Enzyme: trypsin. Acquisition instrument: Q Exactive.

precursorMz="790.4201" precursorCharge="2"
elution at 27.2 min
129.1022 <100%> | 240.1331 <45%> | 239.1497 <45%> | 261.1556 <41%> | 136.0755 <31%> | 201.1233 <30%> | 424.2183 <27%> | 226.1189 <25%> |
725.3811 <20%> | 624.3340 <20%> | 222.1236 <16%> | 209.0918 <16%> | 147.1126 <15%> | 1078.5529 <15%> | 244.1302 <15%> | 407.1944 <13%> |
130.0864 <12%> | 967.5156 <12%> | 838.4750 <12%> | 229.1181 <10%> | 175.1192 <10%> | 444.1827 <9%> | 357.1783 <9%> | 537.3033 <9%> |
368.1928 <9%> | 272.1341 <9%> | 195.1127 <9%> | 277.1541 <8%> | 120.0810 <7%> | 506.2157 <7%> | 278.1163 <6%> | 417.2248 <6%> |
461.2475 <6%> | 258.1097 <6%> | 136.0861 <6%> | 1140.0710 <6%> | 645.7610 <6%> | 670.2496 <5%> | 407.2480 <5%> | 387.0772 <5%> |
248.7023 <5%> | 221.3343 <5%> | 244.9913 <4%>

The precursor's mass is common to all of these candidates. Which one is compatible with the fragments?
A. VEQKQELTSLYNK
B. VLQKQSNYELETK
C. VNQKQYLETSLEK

The peptide is VEQKQELTSLYNK (A). b and y ions with a match: 9 for A, 1 for B and 1 for C.

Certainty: 99%
Peak identities: 129.1022 y(1)-H2O, 130.0864 y(1)-NH3, 136.0755 imm. Y, 147.1126 y(1), 201.1233 a(2), 229.1181 b(2), 244.1302 y(2)-NH3, 258.1097 int EQ, 261.1556 y(2), 277.1541 int LY, 357.1783 b(3), 407.1944 y(3)-NH3, 424.2183 y(3), 537.3033 y(4), 624.3340 y(5), 725.3811 y(6), 967.5156 y(8)